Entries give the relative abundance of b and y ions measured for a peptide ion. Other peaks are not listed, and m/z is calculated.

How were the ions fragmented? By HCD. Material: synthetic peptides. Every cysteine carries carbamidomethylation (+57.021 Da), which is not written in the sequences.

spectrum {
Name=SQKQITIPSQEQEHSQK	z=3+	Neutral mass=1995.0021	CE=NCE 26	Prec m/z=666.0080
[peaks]
147.113[3] [y(1)+]
216.098[15] [b(2)+]
343.695[5] [b(6)++]
344.193[5] [b(3)+]
362.203[5] [y(3)+]
443.207[3] [y(7)++]
472.251[5] [b(4)+]
499.262[4] [y(4)+]
585.336[10] [b(5)+]
599.278[100] [y(10)++]
655.820[11] [y(11)++]
686.383[12] [b(6)+]
706.344[13] [y(12)++]
756.363[3] [y(6)+]
762.886[15] [y(13)++]
799.467[34] [b(7)+]
817.910[5] [b(14)++]
826.916[23] [y(14)++]
885.406[11] [y(7)+]
890.963[31] [y(15)++]
1100.497[5] [y(9)+]
1197.549[33] [y(10)+]
}

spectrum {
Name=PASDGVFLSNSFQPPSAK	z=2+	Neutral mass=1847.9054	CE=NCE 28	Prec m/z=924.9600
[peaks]
147.113[3] [y(1)+]
169.097[7] [b(2)+]
218.150[3] [y(2)+]
256.129[9] [b(3)+]
305.182[2] [y(3)+]
371.156[20] [b(4)+]
402.235[9] [y(4)+]
428.178[8] [b(5)+]
499.287[100] [y(5)+]
527.246[22] [b(6)+]
627.346[5] [y(6)+]
674.314[13] [b(7)+]
774.414[5] [y(7)+]
787.398[11] [b(8)+]
861.446[8] [y(8)+]
874.430[4] [b(9)+]
975.489[11] [y(9)+]
988.473[2] [b(10)+]
1062.521[36] [y(10)+]
1175.605[21] [y(11)+]
1222.574[2] [b(12)+]
1322.674[32] [y(12)+]
1350.632[14] [b(13)+]
1421.742[2] [y(13)+]
1478.764[6] [y(14)+]
1593.791[1] [y(15)+]
1680.823[1] [y(16)+]
}

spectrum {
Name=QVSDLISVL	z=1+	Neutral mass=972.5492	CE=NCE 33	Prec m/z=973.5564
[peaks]
228.134[63] [b(2)+]
231.170[4] [y(2)+]
315.166[31] [b(3)+]
318.202[2] [y(3)+]
430.193[100] [b(4)+]
543.277[96] [b(5)+]
656.361[19] [b(6)+]
743.393[9] [b(7)+]
842.462[3] [b(8)+]
}